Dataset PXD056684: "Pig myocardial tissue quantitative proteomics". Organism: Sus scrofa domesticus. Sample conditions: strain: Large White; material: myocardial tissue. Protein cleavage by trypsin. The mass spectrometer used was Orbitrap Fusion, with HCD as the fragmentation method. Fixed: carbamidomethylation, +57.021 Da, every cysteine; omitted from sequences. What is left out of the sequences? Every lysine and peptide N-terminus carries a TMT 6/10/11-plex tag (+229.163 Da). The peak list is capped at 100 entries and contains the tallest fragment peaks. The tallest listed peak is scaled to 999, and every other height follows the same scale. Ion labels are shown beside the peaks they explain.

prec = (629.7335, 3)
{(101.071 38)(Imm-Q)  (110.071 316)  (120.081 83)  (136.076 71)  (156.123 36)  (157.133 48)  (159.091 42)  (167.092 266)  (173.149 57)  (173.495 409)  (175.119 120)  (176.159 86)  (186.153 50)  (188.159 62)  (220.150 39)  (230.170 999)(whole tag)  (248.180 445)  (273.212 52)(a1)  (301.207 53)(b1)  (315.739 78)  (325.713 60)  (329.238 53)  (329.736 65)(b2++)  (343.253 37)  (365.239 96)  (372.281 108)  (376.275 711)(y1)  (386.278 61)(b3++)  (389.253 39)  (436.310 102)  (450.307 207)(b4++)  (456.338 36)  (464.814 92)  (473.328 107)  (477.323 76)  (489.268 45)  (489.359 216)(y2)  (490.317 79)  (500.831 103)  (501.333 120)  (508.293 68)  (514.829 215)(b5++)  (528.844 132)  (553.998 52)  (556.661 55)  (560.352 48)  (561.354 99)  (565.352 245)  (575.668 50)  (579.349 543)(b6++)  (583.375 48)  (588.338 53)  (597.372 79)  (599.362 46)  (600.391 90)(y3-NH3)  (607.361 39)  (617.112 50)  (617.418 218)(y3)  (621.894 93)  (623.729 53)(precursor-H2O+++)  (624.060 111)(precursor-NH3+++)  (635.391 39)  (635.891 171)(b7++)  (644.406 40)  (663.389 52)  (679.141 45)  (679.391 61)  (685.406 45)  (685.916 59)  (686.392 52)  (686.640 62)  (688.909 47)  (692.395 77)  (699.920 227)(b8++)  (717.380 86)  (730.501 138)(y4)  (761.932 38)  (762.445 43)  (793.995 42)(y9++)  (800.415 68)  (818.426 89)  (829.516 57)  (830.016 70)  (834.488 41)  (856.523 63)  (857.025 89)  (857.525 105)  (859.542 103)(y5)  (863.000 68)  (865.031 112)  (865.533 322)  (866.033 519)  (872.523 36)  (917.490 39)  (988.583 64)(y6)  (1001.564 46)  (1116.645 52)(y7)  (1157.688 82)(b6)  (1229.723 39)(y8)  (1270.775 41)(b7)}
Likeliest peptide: AKLQEEIQLK
Confidence: 0.99
Elemental formula: C77[13C]12H154N17[15N]3O23; Monoisotopic mass: 1886.1809 Da; Error: -1.2 ppm; Explained intensity: 40%; Backbone bonds with an ion: 9 of 9; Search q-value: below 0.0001; Observed mass: 1886.179 Da; Order taken from the database: none